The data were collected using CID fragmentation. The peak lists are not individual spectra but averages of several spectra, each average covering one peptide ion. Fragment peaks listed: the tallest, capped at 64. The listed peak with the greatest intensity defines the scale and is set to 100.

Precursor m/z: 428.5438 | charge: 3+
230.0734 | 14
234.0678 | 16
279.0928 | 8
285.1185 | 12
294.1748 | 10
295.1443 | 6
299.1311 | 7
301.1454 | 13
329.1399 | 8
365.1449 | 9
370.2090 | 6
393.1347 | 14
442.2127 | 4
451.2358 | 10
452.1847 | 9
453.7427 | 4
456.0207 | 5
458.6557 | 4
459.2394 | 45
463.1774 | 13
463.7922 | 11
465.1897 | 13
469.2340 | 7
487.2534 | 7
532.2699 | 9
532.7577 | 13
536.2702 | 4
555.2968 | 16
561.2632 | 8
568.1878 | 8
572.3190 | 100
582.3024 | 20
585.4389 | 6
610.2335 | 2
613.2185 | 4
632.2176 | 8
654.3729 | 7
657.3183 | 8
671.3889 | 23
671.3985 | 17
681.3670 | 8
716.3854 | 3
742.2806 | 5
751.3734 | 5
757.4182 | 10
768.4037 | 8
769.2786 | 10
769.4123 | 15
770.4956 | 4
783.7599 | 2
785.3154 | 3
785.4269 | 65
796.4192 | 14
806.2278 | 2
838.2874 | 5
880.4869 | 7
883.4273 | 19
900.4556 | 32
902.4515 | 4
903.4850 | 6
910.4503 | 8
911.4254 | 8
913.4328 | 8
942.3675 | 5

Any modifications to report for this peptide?
No, none to report.

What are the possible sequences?
  GYYDNVIFHR (99%)

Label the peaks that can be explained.
230.0734  internal DN
279.0928  internal YD
295.1443  y2-NH3
329.1399  internal DNV
393.1347  internal YDN
442.2127  y3-NH3
459.2394  y3
532.2699  y8²⁺
555.2968  y4-NH3
572.3190  y4
613.2185  b5
654.3729  y5-NH3
671.3985  y5
768.4037  y6-NH3
785.4269  y6
883.4273  y7-NH3
900.4556  y7

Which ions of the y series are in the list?
y3, y4, y5, y6, y7 and y8.